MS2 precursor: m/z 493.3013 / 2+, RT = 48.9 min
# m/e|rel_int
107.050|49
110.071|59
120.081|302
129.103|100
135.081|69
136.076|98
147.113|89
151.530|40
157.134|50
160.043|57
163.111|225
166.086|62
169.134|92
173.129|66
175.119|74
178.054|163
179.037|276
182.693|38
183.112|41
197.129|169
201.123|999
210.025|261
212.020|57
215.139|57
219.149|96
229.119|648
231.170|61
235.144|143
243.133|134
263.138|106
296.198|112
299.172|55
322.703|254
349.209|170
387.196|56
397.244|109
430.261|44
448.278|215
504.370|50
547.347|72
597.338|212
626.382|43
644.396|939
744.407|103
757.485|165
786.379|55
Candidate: DLLPVVTTK
Chance of being right: 99%
Not ruled out: none
Molecular formula: C45H80N10O14
Mass error: +2.5 ppm
Share of listed intensity explained: 57%
Cleavages seen: 6 of 8
Measured neutral mass: 984.588 Da
Annotated peaks: 129.103 y1-H2O, 147.113 y1, 169.134 PV-CO internal, 197.129 PV internal, 201.123 a2, 229.119 b2, 296.198 PVV internal, 322.703 y6(2+), 349.209 y3, 397.244 PVVT internal, 448.278 y4, 547.347 y5, 626.382 y6-H2O, 644.396 y6, 757.485 y7

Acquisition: Protease for the digest: trypsin. Acquisition details: instrument Q Exactive, fragmentation HCD.